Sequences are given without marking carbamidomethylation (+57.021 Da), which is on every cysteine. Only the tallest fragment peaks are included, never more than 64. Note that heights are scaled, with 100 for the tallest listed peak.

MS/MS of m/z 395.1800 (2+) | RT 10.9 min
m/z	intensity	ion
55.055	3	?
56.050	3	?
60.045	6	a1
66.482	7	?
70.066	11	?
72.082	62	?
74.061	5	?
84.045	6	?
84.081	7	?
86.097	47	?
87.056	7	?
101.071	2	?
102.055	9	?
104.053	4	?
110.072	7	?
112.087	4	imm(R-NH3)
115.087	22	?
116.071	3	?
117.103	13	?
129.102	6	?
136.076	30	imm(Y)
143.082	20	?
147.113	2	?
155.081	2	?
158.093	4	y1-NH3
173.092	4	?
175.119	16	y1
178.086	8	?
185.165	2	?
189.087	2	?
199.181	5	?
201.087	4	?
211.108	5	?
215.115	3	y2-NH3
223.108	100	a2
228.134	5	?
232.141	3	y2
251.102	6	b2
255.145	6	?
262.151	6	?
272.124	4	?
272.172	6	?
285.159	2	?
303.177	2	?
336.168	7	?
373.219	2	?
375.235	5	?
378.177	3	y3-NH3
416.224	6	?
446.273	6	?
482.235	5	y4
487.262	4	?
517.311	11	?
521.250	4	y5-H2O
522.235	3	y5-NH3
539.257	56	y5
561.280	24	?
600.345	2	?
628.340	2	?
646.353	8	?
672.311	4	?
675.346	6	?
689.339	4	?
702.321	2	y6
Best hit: SYGSYGR
Match confidence: secure
Mods: none
Mass error: +0.2 ppm
Cleavages seen: 5 of 6
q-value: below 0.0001
From protein: DUF481 domain-containing protein (MXAN_6090, Q1CZE8)
Protein positions: 135-141
Residues whose order the peaks leave open: S4-Y5

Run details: Taxon: Myxococcus xanthus DK 1622. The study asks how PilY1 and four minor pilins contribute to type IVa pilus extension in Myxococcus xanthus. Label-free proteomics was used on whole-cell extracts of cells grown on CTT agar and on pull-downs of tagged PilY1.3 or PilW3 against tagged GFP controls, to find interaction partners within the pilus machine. The sample was digested using trypsin. Instrument = Q Exactive.